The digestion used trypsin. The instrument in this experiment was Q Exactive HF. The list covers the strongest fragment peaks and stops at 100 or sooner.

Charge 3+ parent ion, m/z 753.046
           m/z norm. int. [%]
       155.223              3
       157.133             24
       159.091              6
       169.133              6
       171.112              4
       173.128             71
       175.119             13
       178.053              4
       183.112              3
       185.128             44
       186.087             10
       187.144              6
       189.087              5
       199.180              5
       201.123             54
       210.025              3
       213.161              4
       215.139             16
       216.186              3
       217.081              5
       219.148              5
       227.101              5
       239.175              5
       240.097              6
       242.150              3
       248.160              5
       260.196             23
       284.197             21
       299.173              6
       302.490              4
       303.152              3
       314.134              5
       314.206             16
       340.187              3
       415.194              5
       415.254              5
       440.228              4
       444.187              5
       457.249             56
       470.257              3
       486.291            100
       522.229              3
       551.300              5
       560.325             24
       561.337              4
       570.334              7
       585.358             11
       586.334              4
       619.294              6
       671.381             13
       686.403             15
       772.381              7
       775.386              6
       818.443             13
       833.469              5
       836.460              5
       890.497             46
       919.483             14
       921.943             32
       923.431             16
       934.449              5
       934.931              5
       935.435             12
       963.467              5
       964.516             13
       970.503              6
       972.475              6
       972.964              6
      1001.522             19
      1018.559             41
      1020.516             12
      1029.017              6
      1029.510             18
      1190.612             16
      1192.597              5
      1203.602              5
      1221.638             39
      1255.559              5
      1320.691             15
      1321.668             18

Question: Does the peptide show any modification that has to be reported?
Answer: Yes, it is modified: deamidation on N8 and deamidation on N12.

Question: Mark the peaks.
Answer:
| m/z | ion |
|---|---|
| 175.119 | y1 +R |
| 457.249 | y4 +PAN |
| 570.334 | y5 +I |
| 671.381 | y6 +T |
| 818.443 | y7 +F |
| 919.483 | y8 +T |
| 1018.559 | y9 +V |
| 1190.612 | y11 +GN[Deamidated] |
| 1321.668 | y12 +M |
| 921.943 | y17^2 |
| 972.475 | y18^2 +T |
| 1029.017 | y19^2 +L |
| 201.123 | b2 +TV |
| 314.206 | b3 +L |
| 415.254 | b4 +T |
| 440.228 | y4-NH3 |
| 1001.522 | y9-NH3 |
| 963.467 | y18-H2O^2 |
| 183.112 | b2-H2O |
| 173.128 | a2 |
| 522.229 | int. PATN[Deamidated]H |

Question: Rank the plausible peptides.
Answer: TVLTPATN[Deamidated]HMGN[Deamidated]VTFTIPANR
Probability: 90%
Close rivals: none close

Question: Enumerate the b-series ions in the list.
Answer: b2, b3 and b4.